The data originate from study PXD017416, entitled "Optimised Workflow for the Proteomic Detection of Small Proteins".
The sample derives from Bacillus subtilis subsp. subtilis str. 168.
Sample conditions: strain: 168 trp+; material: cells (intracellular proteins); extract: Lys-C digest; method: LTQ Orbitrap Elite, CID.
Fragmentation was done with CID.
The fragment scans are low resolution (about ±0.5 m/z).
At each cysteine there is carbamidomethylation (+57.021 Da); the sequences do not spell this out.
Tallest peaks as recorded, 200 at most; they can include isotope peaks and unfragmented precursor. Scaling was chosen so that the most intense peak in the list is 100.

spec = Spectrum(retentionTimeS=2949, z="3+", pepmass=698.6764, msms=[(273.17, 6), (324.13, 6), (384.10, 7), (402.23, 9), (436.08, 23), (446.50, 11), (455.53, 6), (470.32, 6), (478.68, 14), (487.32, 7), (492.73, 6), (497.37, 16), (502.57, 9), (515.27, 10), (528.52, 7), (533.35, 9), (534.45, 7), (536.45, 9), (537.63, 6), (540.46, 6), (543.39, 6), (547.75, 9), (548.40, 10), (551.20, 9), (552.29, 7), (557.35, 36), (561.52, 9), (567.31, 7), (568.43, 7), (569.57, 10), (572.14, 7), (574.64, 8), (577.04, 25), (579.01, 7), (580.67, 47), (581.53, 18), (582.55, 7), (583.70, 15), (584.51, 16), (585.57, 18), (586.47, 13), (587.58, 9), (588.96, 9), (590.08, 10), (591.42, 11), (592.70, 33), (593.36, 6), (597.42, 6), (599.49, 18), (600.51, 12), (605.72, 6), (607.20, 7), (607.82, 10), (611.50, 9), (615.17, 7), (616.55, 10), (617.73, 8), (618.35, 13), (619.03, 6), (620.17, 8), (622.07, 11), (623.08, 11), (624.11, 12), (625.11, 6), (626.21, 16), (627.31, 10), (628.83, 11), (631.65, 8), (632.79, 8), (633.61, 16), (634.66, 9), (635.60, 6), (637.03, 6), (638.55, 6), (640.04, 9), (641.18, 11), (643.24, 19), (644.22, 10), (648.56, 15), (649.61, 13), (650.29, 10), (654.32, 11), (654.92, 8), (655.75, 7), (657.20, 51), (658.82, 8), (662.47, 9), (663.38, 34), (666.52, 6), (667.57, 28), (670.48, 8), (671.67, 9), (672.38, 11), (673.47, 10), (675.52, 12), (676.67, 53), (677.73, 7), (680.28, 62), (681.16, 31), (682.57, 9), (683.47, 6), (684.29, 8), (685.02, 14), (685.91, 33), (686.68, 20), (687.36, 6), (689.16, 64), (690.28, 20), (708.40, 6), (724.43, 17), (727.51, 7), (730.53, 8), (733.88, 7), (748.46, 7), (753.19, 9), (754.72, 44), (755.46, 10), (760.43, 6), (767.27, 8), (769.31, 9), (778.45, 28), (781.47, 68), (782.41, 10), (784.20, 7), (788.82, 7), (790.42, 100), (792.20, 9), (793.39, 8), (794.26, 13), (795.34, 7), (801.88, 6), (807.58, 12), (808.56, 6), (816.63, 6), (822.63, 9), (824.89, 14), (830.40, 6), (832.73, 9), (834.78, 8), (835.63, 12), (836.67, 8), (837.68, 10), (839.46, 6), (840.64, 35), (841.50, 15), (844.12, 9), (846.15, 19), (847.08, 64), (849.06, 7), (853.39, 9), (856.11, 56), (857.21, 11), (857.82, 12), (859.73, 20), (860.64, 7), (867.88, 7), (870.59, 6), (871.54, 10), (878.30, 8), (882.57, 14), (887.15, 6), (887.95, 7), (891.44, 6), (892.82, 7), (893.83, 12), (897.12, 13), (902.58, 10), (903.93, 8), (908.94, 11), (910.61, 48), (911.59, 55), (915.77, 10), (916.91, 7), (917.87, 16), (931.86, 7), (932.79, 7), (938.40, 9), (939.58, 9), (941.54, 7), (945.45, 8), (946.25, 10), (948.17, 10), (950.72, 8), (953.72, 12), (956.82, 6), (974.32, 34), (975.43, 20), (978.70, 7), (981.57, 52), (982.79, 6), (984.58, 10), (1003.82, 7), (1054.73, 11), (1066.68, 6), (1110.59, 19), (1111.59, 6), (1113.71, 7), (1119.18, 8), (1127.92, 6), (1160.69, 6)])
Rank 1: SGGAELAQ(+0.98)RLEAEGYDWIK 0.98
Mass error: +0.4 ppm
Matched intensity: 27%
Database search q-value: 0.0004
Protein: Vegetative protein 296 (sufC, P80866)
Assigned peaks:
b4	273.17
b5	402.23
y3	446.50
b6	515.27
b11(2+)	557.35
y4	561.52
b12(2+)	592.70
b13(2+)	657.20
b14(2+)	685.91
y5	724.43
y12(2+)	754.72
y6	781.47
y6+i	782.41
y13(2+)	790.42
y14(2+)	847.08
b9	871.54
y7	910.61
y15(2+)	911.59
b18(2+)	974.32
y8	981.57
b10	984.58
y9	1110.59
y9+i	1111.59
b11	1113.71